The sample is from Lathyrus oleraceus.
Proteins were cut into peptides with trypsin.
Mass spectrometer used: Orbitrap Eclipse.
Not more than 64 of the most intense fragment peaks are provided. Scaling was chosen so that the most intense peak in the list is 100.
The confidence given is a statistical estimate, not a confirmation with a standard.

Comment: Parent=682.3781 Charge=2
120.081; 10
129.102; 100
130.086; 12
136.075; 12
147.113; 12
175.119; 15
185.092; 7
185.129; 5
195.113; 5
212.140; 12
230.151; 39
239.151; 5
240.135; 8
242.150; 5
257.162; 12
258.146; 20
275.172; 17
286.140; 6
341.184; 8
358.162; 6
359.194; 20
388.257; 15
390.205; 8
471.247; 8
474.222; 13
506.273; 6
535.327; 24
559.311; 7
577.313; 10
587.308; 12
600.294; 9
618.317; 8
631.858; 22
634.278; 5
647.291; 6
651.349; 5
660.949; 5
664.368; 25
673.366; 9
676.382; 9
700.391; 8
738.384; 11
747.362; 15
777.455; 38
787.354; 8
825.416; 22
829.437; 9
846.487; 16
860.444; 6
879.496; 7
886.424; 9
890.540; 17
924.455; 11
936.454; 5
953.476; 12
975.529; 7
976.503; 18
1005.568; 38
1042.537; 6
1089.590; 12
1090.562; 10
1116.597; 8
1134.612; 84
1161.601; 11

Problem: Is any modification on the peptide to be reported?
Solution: None.

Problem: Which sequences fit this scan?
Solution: TKEDIIEFIQK, 0.99

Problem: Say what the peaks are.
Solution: y_1 147.11, y_2 275.17, y_3 388.26, y_4 535.33, y_5 664.37, y_6 777.46, y_7 890.54, y_8 1005.57, y_9 1134.61, y_10(2+) 631.86, b_2 230.15, b_3 359.19, b_4 474.22, b_5 587.31, b_6 700.39, b_7 829.44, b_8 976.50, b_9 1089.59, y_1-H2O 129.10, y_1-NH3 130.09, y_2-H2O 257.16, y_2-NH3 258.15, y_9-H2O 1116.60, b_2-H2O 212.14, b_3-H2O 341.18, a_5 559.31, internal IQ 242.15, internal EDI 358.16, internal IEF 390.21, internal EDII 471.25, imm F 120.08

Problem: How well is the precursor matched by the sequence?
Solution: Expected m/z 682.3770; deviation +1.6 ppm.

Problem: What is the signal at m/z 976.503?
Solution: m/z 976.503 is labelled b_8, which refers to the first 8 residues (TKEDIIEF), charge 1+.